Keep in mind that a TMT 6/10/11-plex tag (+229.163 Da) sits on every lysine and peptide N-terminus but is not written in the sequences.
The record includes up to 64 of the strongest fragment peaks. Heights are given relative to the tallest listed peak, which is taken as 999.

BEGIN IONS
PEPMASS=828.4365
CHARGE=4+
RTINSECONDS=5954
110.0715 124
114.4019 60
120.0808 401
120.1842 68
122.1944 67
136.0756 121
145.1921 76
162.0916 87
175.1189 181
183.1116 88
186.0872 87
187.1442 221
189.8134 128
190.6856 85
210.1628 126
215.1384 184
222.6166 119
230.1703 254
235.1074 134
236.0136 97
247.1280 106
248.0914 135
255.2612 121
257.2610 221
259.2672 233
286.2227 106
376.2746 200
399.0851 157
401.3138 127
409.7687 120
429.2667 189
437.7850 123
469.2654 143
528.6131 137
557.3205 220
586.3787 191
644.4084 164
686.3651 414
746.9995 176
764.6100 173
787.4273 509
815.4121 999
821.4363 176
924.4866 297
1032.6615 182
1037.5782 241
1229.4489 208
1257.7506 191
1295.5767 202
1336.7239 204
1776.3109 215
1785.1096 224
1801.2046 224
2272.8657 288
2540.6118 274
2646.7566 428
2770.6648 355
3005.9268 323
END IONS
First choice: AQQEEIGDGANLTISFAGELLHGAEELIR (90%)
Modifications: only the fixed ones
Chemical formula: C141[13C]4H233N38[15N]O49
Monoisotopic mass: 3309.7044 Da
Cleavages seen: 10 of 28
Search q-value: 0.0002
Order taken from the database: A1-Q2, I6-I14, S15-A17, G18-L20, G23-I28
Fragment assignments: 815.4121 is b5 | 787.4273 is y7 | 686.3651 is b4 | 120.0808 is immonium F | 924.4866 is y8 | 230.1703 is tag ion | 1037.5782 is y9 | 557.3205 is b3 | 1336.7239 is y12 | 429.2667 is b2 | 175.1189 is y1 | 821.4363 is y15^2 | 110.0715 is immonium H

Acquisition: Species: Lathyrus oleraceus subsp. oleraceus. Conditions of this sample: material: seed protein isolate. The protease here was trypsin. Instrument for these spectra: Q Exactive.